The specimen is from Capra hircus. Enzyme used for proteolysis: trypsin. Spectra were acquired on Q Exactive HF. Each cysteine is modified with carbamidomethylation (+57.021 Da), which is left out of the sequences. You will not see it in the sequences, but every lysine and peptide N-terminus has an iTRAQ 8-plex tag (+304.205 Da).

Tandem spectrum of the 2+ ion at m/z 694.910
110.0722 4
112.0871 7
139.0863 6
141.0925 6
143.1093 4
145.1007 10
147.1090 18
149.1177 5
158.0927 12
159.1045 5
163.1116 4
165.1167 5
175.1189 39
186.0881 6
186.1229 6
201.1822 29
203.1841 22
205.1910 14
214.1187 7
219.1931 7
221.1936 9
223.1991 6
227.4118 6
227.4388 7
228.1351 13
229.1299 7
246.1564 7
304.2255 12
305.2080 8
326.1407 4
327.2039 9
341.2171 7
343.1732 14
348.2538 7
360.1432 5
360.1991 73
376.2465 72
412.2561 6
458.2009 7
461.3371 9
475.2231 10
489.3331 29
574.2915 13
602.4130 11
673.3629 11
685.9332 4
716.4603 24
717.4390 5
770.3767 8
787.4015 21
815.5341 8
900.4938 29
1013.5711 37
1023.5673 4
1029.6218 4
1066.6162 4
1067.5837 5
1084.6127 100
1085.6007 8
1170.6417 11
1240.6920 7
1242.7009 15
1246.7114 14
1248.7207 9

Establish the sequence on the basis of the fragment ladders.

A precursor at m/z 694.910 with charge 2+ means a neutral mass of 1387.805 Da.

Beginning at water plus a proton (19.018), read the y ions from the C-terminus:
y1 175.1189: +156.1011 = R
y2 246.1564: +71.0375 = A
y3 360.1991: +114.0427 = N
y4 475.2231: +115.0240 = D
y5 574.2915: +99.0684 = V
y6 673.3629: +99.0714 = V
y7 787.4015: +114.0386 = N
y8 900.4938: +113.0923 = L/I
y9 1013.5711: +113.0773 = L/I
Interval from the last y ion to the full peptide (MH+): 375.24 = A with the terminal +304.21

Starting from a proton (1.007), the b series reads from the N-terminus:
b1 376.2465: +375.2392 = A with the terminal +304.21
b2 489.3331: +113.0866 = L/I
b3 602.4130: +113.0799 = L/I
b4 716.4603: +114.0473 = N
b5 815.5341: +99.0738 = V
b7 1029.6218: +214.0877 = a gap (could be D + V, in either order)
MH+ minus water minus the last b ion: 341.18 = a gap of unknown composition

Peptide: ALLNVVDNAR | calculated mass: 1387.809 Da. Caveat: nothing in these steps tells L from I.

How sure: 99%
Assignments: 112.0871 is imm R-NH3, 158.0927 is y1-NH3, 175.1189 is y1, 186.0881 is internal-NA, 186.1229 is internal-NV-CO, 214.1187 is internal-NV, 228.1351 is internal-LN, 229.1299 is y2-NH3, 246.1564 is y2, 327.2039 is internal-LNV, 341.2171 is internal-LLN, 343.1732 is y3-NH3, 348.2538 is a1, 360.1991 is y3, 376.2465 is b1, 458.2009 is y4-NH3, 461.3371 is a2, 475.2231 is y4, 489.3331 is b2, 574.2915 is y5, 602.4130 is b3, 673.3629 is y6, 716.4603 is b4, 770.3767 is y7-NH3, 787.4015 is y7, 815.5341 is b5, 900.4938 is y8, 1013.5711 is y9, 1029.6218 is b7